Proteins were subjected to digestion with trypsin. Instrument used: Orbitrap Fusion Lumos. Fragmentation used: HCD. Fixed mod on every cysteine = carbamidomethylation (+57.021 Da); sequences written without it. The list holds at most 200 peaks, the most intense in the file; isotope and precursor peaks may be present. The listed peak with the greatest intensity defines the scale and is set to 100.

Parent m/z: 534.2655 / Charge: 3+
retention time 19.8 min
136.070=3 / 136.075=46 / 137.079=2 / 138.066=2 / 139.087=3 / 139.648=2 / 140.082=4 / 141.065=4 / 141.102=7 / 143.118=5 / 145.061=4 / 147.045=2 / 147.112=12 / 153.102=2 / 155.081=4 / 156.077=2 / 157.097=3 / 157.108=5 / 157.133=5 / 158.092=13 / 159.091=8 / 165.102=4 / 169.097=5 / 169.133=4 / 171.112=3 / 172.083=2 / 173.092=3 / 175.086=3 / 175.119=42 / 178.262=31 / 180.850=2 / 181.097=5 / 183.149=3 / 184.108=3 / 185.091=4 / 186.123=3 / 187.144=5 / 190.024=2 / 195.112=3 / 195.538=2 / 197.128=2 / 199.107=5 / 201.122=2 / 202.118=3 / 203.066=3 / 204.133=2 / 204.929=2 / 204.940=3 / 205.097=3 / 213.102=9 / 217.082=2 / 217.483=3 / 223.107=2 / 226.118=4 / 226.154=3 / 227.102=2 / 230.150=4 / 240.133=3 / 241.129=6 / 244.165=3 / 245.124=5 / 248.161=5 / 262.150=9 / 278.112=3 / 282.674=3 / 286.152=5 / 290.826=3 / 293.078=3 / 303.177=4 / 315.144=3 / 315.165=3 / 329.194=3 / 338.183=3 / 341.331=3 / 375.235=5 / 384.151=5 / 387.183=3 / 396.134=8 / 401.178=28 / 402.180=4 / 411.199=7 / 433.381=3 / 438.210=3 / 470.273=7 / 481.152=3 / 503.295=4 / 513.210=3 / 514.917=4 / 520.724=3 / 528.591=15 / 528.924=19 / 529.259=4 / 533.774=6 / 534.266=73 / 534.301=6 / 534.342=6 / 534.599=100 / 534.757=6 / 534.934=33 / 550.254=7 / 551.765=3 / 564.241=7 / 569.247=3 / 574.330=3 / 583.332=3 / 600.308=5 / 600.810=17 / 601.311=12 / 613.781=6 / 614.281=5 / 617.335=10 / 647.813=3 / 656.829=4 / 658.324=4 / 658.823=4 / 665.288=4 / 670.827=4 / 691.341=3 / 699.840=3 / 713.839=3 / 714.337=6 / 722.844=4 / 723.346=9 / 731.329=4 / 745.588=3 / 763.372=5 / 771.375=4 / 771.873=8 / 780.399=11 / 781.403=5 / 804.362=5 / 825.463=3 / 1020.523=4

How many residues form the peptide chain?
A total of 12 residues.

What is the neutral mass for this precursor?
Mass (neutral) 1599.775 Da, computed as (m/z − 1.00728) × 3.

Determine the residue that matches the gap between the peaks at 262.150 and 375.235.
With a residue mass of 113.084, leucine or isoleucine (L/I) matches the gap of 113.085.

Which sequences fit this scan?
REDYTRYNQLSR
Conf.: secure

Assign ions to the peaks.
534.599: p+++ isotope, 534.266: p+++, 136.075: Y immonium, 175.119: y1, 534.934: p+++ 2nd isotope, 401.178: b3, 528.924: p-NH3+++ isotope, 600.810: y9++, 528.591: p-NH3+++, 158.092: y1-NH3, 601.311: y9++ isotope, 780.399: y6, 617.335: y5, 262.150: y2, 411.199: b6++, 564.241: b4, 613.781: b9++, 714.337: y11-NH3++, 375.235: y3, 384.151: b3-NH3, 286.152: b2, 763.372: y6-NH3, 804.362: b6-NH3, 781.403: y6 isotope, 600.308: y5-NH3, 614.281: b9++ isotope, 245.124: y2-NH3, 157.108: y1-H2O, 503.295: y4, 665.288: b5, 529.259: p-NH3+++ 2nd isotope, 402.180: b3 isotope, 722.844: y11++, 658.823: y10++ isotope, 1020.523: y8-NH3, 658.324: y10++, 278.112: internal YN, 713.839: b11++, 137.079: Y immonium isotope, 201.122: internal LS

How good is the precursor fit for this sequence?
Calc. m/z 534.2657, error -0.4 ppm.

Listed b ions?
b2, b3, b4, b5, b6, b9 and b11.